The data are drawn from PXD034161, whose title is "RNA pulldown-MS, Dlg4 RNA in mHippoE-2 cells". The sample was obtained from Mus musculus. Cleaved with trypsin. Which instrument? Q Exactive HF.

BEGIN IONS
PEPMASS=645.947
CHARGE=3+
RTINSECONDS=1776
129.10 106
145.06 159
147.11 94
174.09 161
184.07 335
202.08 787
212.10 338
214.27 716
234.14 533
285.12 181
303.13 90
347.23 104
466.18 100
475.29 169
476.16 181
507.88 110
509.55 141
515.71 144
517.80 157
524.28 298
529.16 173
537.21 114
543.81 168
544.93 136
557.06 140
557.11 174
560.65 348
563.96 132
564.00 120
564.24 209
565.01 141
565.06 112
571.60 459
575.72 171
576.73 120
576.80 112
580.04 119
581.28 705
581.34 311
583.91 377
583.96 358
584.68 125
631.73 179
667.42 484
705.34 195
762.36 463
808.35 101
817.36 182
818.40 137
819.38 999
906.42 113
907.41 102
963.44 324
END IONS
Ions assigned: 819.38 [y8+]; 202.08 [b2+]; 234.14 [y2+]; 762.36 [y7+]; 184.07 [b2-H2O+]; 963.44 [y10+]; 705.34 [y6+]; 817.36 [y19++]; 285.12 [b3-H2O+]; 475.29 [y4+]; 174.09 [a2+]; 906.42 [y9+]; 129.10 [y1-H2O+]; 347.23 [y3+]; 808.35 [y19-H2O++]; 147.11 [y1+]; 303.13 [b3+]
Candidates, best first:
  NSTPNSSGGGGGGSGGN[Deamidated]DQLSK - 90%
Mods: deamidation on N17
Calculated mass: 1934.8202 Da
Explained intensity: 38%
Backbone bonds with an ion: 11 of 21
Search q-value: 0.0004
Source protein: RNA-binding motif, single-stranded-interacting protein 2 (Rbms2, Q8VC70)
Order not shown by the fragments: N1-S2, P4-G12, N17-D18